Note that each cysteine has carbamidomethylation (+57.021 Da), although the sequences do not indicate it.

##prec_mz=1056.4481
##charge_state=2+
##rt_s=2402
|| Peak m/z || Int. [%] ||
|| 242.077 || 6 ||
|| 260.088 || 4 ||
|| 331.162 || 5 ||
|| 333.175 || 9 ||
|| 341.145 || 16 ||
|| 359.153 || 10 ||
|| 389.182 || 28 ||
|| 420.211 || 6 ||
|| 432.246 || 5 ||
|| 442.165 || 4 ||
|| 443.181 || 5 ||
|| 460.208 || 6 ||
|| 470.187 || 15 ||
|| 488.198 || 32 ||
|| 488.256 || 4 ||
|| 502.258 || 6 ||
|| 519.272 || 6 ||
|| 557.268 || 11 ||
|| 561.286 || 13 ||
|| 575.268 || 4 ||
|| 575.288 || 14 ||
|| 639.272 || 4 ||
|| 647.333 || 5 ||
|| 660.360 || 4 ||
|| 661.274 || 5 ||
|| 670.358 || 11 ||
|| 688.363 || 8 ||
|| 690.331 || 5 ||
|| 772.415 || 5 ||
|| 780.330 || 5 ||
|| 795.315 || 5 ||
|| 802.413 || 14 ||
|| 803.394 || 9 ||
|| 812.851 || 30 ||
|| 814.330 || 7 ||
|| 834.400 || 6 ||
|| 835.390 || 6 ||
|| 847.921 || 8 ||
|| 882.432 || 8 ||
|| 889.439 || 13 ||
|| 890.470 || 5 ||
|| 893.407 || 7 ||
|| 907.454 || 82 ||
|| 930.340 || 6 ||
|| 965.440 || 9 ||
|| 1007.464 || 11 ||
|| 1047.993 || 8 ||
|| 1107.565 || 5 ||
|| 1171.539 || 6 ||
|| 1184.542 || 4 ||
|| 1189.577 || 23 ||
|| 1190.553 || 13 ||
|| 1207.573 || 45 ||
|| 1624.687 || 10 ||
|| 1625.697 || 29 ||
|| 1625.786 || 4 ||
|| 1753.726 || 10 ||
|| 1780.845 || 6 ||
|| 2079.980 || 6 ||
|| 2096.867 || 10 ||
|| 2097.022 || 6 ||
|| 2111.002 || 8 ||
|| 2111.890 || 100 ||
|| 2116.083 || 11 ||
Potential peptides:
1. DGSVEPDNDFAMSWEVDAK (prob. 0.99)
Modified residues: none
Precursor mass error: +1.3 ppm
Intensity explained: 36%
Bonds covered: 9 of 18
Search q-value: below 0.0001
Protein match: DNA topoisomerase 1 (topA, A0A0H3CA12)
Protein's organism: Caulobacter vibrioides
Measured neutral mass: 2110.882 Da
Peak identities: [(242.08, "b3-H2O"), (260.09, "b3"), (331.16, "a4"), (333.18, "y3"), (341.15, "b4-H2O"), (359.15, "b4"), (432.25, "y4"), (470.19, "b5-H2O"), (488.20, "b5"), (561.29, "y5"), (812.85, "y14 2+"), (814.33, "b8"), (834.40, "y7"), (965.44, "y8"), (1624.69, "y14"), (1753.73, "y15"), (2111.89, "precursor")]

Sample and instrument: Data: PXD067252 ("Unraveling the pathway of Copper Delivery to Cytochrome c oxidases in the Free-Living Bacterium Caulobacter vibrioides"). The sample derives from Caulobacter vibrioides NA1000. Recorded for this sample: strain: NA1000; material: whole cells. Proteolytic enzyme: trypsin. The measurements were made on timsTOF Pro.